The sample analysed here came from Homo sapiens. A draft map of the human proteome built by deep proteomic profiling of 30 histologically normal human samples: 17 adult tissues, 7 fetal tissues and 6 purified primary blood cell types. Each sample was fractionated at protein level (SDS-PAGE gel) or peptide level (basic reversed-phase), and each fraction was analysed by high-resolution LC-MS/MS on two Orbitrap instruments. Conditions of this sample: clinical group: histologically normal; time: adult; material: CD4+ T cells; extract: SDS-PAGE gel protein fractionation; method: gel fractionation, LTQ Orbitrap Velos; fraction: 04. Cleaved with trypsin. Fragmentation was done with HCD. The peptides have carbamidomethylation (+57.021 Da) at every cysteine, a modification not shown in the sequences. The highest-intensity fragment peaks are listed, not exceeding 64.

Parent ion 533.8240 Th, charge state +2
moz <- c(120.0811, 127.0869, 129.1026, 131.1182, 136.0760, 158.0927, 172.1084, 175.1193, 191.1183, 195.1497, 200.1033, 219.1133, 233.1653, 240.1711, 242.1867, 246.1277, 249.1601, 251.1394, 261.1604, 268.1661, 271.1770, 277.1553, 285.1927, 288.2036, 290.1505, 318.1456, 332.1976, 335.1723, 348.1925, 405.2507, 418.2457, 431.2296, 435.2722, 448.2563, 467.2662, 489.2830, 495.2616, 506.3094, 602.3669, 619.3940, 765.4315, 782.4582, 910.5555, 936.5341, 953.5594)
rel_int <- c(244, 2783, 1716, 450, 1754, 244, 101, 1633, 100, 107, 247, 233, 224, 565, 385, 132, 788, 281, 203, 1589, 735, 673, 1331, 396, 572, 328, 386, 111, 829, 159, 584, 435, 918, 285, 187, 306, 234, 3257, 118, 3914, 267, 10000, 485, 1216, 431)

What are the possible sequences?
{"[Carbamyl]-LKYLAFLR": 0.99}

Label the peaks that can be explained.
ion	m/z
imm. F	120.0811
a1	129.1026
imm. Y	136.0760
y1-NH3	158.0927
y1	175.1193
internal-AF-CO	191.1183
internal-AF	219.1133
internal-FL-CO	233.1653
internal-YL-CO	249.1601
internal-FL	261.1604
b2-NH3	268.1661
y2-NH3	271.1770
internal-YL	277.1553
b2	285.1927
y2	288.2036
internal-LAF	332.1976
internal-YLA	348.1925
internal-KYL	405.2507
y3-NH3	418.2457
b3-NH3	431.2296
y3	435.2722
b3	448.2563
y4-NH3	489.2830
internal-YLAF	495.2616
y4	506.3094
y5-NH3	602.3669
y5	619.3940
y6-NH3	765.4315
y6	782.4582
y7	910.5555